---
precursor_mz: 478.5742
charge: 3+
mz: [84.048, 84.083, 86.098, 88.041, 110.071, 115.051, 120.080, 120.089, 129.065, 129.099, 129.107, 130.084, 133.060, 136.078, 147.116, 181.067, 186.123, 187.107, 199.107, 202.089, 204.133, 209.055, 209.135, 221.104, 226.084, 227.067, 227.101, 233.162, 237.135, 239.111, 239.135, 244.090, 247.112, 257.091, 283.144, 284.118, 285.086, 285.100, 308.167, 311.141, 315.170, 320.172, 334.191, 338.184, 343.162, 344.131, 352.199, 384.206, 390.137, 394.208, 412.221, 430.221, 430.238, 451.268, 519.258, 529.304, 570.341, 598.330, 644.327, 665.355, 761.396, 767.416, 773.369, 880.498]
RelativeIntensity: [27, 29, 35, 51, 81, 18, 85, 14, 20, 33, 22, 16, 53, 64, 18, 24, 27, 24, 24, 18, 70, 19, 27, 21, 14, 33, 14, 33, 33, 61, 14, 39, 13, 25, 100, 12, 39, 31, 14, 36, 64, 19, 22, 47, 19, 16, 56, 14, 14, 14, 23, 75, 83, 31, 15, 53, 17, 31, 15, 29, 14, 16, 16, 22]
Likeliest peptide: DQYFLTHVPEGK
Probability: 90%
Lower-ranked matches: none
Monoisotopic mass: 1432.6987 Da
Intensity explained: 45%
Bonds covered: 5 of 11
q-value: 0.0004
Protein match: ATP-dependent zinc metalloprotease FtsH (ftsH, P37476)
Residues: 73-84
Neutral mass: 1432.701 Da
Ions assigned: 86.098 Imm-L/I, 88.041 Imm-D, 110.071 Imm-H, 120.080 Imm-F, 130.084 y1-NH3+, 136.078 Imm-Y, 186.123 y2-H2O+, 187.107 y2-NH3+, 204.133 y2+, 226.084 b2-H2O+, 227.067 b2-NH3+, 244.090 b2+, 315.170 y3-H2O+, 320.172 internal THV-H2O, 334.191 internal HVP, 338.184 internal THV, 352.199 internal LTH, 384.206 y7++, 390.137 b3-NH3+, 412.221 y4-H2O+, 451.268 internal LTHV, 529.304 y5+, 767.416 y7+, 880.498 y8+

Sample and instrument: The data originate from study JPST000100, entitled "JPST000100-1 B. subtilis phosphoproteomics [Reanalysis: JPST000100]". Organism: Bacillus subtilis. Conditions of this sample: extract: phosphopeptide enrichment. Digest: trypsin. The peptides were measured on TripleTOF 5600.